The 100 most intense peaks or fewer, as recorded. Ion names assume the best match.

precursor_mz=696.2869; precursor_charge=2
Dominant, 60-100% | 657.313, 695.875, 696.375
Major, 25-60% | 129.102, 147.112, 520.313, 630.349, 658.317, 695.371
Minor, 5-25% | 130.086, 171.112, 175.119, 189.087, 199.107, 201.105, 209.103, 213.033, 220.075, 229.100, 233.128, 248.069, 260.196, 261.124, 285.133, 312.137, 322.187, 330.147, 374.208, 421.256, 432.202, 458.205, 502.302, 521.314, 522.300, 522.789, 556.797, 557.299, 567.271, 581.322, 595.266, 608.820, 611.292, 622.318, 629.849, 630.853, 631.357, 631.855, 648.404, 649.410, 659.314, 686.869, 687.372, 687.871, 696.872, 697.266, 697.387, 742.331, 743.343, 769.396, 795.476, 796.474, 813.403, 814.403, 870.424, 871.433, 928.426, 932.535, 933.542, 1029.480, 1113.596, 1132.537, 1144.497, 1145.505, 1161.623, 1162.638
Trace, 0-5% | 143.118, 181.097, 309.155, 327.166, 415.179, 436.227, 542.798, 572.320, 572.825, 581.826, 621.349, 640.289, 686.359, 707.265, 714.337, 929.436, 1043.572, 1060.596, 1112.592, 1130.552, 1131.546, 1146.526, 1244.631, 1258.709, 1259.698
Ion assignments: 175.119 = y1 +R; 432.202 = y3 +PC(+57.02); 657.313 = y6 +PGA; 813.403 = y8 +GV; 928.426 = y9 +D; 1029.480 = y10 +T; 1144.497 = y11 +N(+0.98); 248.069 = b2 +SC(+57.02); 415.179 = y3-NH3; 640.289 = y6-NH3; 220.075 = a2; 658.317 = y6 isotope; 659.314 = y6 2nd isotope; 814.403 = y8 isotope; 929.436 = y9 isotope; 1145.505 = y11 isotope
Peptide candidates:
1. SC(+57.02)N(+0.98)TDGVPGAPC(+57.02)R (prob. 99%)
Modifications: carbamidomethylation on C2, deamidation on N3 and carbamidomethylation on C12
Calculated mass: 1390.5605 Da
Precursor mass error: -0.9 ppm
Share of listed intensity explained: 22%
Cleavages seen: 7 of 12
Protein: Complement component C9 (A0A8C4F532)
Location: 633-645
Precursor neutral mass: 1390.559 Da
Stretches of unproven order: S1-C2, G6-V7, P8-A10, P11-C12

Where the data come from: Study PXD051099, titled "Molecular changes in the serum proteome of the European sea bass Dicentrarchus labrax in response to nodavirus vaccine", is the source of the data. Source organism: Dicentrarchus labrax. Conditions of this sample: material: blood serum. The protease here was trypsin. The measurements were made on Orbitrap Exploris 480.